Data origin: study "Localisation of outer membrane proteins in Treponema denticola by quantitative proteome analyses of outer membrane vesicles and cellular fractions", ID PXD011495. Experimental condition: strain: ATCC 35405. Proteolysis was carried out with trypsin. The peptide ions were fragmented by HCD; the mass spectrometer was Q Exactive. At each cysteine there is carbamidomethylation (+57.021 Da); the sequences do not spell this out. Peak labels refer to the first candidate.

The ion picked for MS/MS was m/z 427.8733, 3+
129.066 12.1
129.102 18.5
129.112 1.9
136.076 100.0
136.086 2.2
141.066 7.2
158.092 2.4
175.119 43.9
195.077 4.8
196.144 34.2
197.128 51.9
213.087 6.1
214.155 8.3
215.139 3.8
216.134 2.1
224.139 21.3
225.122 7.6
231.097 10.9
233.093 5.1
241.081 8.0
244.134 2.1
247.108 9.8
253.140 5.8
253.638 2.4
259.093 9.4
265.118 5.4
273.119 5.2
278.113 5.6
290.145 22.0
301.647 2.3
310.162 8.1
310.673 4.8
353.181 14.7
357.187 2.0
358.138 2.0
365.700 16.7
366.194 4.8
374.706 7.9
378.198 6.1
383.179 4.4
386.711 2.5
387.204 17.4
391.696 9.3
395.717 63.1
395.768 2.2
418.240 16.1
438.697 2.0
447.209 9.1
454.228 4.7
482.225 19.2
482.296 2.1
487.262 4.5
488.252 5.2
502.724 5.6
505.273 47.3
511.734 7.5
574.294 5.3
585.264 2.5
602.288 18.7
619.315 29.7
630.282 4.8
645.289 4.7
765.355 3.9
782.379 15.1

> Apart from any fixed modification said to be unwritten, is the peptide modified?
No modification to report.

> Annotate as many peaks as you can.
175.119 y1, 290.145 y2, 418.240 y3, 505.273 y4, 253.140 y4++, 619.315 y5, 310.162 y5++, 782.379 y6, 391.696 y6++, 158.092 y1-NH3, 273.119 y2-NH3, 487.262 y4-H2O, 244.134 y4-H2O++, 602.288 y5-NH3, 301.647 y5-NH3++, 765.355 y6-NH3, 383.179 y6-NH3++, 447.209 y7-H2O++, 511.734 y8-H2O++, 224.139 b2-H2O, 225.122 b2-NH3, 353.181 b3-H2O, 482.225 b4-H2O, 645.289 b5-H2O, 214.155 a2, 216.134 int(SK), 231.097 int(EE-CO), 241.081 int(EE-H2O), 259.093 int(EE), 278.113 int(YN), 129.112 Imm-R, 136.076 Imm-Y

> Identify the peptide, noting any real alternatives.
* QLEEYNSKDR | 99%

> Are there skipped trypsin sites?
Uncut after K8; total 1.

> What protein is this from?
Aspartyl/glutamyl-tRNA(Asn/Gln) amidotransferase subunit B (gatB, P61348), residues 245 to 254.

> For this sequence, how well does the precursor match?
Theoretical m/z 427.8738; mass error -1.3 ppm.